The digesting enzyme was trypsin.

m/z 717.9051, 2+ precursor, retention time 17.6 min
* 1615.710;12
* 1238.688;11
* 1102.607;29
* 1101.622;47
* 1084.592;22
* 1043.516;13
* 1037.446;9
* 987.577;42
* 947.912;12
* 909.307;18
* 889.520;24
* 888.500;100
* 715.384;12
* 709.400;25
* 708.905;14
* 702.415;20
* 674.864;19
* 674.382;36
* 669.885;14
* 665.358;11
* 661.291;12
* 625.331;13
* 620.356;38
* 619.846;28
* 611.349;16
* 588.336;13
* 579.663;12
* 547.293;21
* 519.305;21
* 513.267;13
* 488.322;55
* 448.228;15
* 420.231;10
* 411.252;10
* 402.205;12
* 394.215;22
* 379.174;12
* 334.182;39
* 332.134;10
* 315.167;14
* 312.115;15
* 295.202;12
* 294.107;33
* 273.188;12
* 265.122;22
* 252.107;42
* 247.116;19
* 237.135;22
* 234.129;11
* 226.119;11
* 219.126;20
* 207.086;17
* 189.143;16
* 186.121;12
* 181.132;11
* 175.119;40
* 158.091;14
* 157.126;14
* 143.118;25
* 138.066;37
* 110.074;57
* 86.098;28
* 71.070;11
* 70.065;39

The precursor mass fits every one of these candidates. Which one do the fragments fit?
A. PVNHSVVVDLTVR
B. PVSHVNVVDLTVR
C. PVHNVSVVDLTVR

Answer: C
In terms of matched b and y ions, the counts are 7 for A, 5 for B and 11 for C.

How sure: 0.99
Labelled peaks: [(70.065, "P immonium"), (86.098, "L/I immonium"), (110.074, "H immonium"), (158.091, "y1-NH3"), (175.119, "y1"), (237.135, "int. VH"), (252.107, "int. HN"), (334.182, "b3"), (420.231, "a4"), (448.228, "b4"), (488.322, "y4"), (519.305, "a5"), (547.293, "b5"), (611.349, "y11-NH3++"), (619.846, "y11++"), (620.356, "y11++ 13C"), (702.415, "y6"), (708.905, "p-H2O++"), (709.400, "p-NH3++"), (715.384, "b7-H2O"), (888.500, "y8"), (987.577, "y9"), (1043.516, "b10-NH3"), (1084.592, "y10-NH3"), (1101.622, "y10"), (1102.607, "y10 13C"), (1238.688, "y11")]